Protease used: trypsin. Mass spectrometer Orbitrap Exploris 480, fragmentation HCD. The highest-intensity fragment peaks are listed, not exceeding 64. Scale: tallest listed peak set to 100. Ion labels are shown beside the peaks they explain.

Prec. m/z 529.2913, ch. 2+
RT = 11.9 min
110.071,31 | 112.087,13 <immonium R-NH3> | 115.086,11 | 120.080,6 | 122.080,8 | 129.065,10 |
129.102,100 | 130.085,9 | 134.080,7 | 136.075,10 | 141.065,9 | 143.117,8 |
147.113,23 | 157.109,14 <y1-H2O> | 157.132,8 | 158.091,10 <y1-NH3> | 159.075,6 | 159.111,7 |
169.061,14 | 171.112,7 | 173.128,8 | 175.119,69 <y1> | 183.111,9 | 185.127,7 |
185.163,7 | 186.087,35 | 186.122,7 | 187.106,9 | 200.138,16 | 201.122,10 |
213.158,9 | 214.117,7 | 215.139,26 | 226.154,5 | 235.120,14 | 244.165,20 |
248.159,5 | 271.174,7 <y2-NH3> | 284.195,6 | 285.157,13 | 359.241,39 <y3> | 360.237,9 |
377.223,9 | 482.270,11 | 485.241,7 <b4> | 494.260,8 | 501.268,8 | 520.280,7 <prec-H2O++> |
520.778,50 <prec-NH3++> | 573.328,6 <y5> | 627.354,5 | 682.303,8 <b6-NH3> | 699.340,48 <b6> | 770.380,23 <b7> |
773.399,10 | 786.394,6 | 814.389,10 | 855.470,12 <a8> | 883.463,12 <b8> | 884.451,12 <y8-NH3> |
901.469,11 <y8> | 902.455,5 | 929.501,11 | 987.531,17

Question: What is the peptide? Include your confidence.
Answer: RQAEVDAIR
Reliability: 95%